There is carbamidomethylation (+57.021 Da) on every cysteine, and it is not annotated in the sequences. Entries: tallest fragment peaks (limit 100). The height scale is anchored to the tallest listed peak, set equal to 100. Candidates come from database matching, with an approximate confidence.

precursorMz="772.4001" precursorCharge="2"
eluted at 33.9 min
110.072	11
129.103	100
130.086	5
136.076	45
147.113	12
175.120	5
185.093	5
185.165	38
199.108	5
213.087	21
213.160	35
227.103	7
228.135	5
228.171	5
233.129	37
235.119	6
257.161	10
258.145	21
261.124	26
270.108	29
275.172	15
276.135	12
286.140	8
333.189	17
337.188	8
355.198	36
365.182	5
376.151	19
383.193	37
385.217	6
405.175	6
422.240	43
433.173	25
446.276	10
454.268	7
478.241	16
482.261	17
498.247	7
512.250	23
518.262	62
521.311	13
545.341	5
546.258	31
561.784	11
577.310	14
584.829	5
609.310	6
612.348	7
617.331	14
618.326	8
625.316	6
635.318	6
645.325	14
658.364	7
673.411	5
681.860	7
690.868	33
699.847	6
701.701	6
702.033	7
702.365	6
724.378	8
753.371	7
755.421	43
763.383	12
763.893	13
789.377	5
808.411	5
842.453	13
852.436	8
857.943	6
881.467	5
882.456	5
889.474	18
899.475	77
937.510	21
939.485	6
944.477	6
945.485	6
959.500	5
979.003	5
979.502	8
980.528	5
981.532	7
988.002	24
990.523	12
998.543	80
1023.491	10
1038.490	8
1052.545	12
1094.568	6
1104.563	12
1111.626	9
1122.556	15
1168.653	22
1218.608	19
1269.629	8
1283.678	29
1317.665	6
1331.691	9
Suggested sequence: YPDGIVGSPHVFQK - 99%
Molecular formula: C72H106N18O20
Monoisotopic mass: 1542.7831 Da
Error: +1.7 ppm
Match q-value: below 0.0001
Protein match: Antibiotic biosynthesis monooxygenase (GPY51_03270, A0A6L9JFV5)
Precursor neutral mass: 1542.786 Da
Interpreted peaks:
  147.113 y_1+
  275.172 y_2+
  422.240 y_3+
  521.311 y_4+
  658.364 y_5+
  755.421 y_6+
  842.453 y_7+
  899.475 y_8+
  998.543 y_9+
  1111.626 y_10+
  1168.653 y_11+
  584.829 y_11++
  1283.678 y_12+
  690.868 y_13++
  261.124 b_2+
  376.151 b_3+
  433.173 b_4+
  546.258 b_5+
  645.325 b_6+
  789.377 b_8+
  1023.491 b_10+
  512.250 b_10++
  1122.556 b_11+
  561.784 b_11++
  1269.629 b_12+
  635.318 b_12++
  129.103 y_1-H2O+
  130.086 y_1-NH3+
  257.161 y_2-H2O+
  258.145 y_2-NH3+
  881.467 y_8-H2O+
  882.456 y_8-NH3+
  980.528 y_9-H2O+
  681.860 y_13-H2O++
  233.129 a_2+
  405.175 a_4+
  518.262 a_5+
  617.331 a_6+
  1094.568 a_11+
  763.893 prec-NH3++
  185.093 internal SP
  185.165 internal IV-CO
  213.087 internal PD
  213.160 internal IV
  235.119 internal PH
  270.108 internal PDG
  276.135 internal FQ
  286.140 internal DGI
  383.193 internal PDGI
  482.261 internal PDGIV
  609.310 internal PHVFQ
  110.072 H immonium
  136.076 Y immonium
  618.326 a_6+ iso1

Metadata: The specimen is from Photorhabdus laumondii. The peptides result from digestion with trypsin. Spectra were acquired on Q Exactive.